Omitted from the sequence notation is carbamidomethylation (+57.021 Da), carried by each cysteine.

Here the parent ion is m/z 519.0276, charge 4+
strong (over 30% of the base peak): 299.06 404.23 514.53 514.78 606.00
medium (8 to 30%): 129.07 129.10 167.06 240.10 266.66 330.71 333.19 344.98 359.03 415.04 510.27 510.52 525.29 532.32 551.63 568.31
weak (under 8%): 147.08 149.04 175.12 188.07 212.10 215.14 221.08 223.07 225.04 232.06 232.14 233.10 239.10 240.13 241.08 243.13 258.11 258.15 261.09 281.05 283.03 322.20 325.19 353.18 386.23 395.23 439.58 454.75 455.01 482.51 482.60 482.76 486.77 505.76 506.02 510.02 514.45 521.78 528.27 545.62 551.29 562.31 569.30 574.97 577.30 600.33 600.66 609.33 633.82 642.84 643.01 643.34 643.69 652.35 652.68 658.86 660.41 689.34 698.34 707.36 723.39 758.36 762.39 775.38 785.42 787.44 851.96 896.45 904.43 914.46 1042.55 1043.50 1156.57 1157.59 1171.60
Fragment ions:
ion	m/z
y1	175.12
y2	232.14
y3	333.19
y4	404.23
y5	532.32
y5++	266.66
y6++	330.71
y7++	395.23
y11++	658.86
y11+++	439.58
y12++	723.39
y12+++	482.60
y13++	787.44
y13+++	525.29
y14++	851.96
y14+++	568.31
y15+++	606.00
y15++++	454.75
y16++++	486.77
b2	258.11
y5-NH3++	258.15
y6-NH3++	322.20
y7-H2O++	386.23
b2-H2O	240.10
b2-NH3	241.08
b3-H2O	353.18
b7-NH3	896.45
b9-H2O++	569.30
b10-H2O++	633.82
b11-H2O++	698.34
b12-H2O++	762.39
p-H2O++++	514.53
p-NH3++++	514.78
internal-IE-CO	215.14
internal-IE	243.13
y15++++ M+1	455.01
Plausible peptides:
#1 EQIEKERLEEEKKATGR - very high
Mass error: -2.4 ppm; Bond coverage: 13 of 16; From protein: Cilia- and flagella-associated protein 45 (CFAP45, Q9UL16); Protein positions: 455-471; Species: Homo sapiens; Residues whose order the peaks leave open: R7-E10

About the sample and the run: This one is from Homo sapiens. Peptides were generated by digestion with trypsin. The experiment used HCD for fragmentation.